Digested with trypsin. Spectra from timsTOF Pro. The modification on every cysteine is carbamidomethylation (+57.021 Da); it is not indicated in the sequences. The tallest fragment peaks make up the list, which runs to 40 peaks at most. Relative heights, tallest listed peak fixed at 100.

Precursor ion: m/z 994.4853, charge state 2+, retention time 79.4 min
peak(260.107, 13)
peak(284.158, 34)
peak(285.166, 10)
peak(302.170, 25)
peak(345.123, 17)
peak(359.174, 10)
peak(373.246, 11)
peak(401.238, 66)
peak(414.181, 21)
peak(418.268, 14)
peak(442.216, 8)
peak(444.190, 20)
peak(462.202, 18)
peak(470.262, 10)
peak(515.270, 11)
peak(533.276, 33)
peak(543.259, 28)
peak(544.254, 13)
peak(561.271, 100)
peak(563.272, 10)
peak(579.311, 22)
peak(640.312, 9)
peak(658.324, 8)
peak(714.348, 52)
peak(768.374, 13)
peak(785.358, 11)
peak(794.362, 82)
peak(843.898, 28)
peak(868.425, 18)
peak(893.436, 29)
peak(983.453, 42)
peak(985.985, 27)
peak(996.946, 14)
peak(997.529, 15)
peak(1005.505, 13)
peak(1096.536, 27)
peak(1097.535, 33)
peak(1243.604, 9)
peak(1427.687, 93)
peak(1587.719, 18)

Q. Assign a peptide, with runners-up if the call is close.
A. TTVVCPSFIDTGMFEGVK
Conf.: very strong, 99%

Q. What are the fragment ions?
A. b5 (561.271); y13 (1427.687); y14 2+ (794.362); b4 (401.238); y13 2+ (714.348); y9 (983.453); b3-H2O (284.158); a5 (533.276); y10 M+1 (1097.535); y16 2+ (893.436); y15 2+ (843.898); b5-H2O (543.259); y10 (1096.536); b3 (302.170); y5 (579.311); int. VCPS (444.190); y8 (868.425); y14 (1587.719); int. CPS (345.123); int. VC (260.107); b9 (1005.505); y14-H2O 2+ (785.358); a4 (373.246); int. VVC (359.174); b6-H2O (640.312); y11 (1243.604); b6 (658.324)

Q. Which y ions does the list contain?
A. y5, y8, y9, y10, y11, y13, y14, y15 and y16.

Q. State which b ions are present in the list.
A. b3, b4, b5, b6 and b9.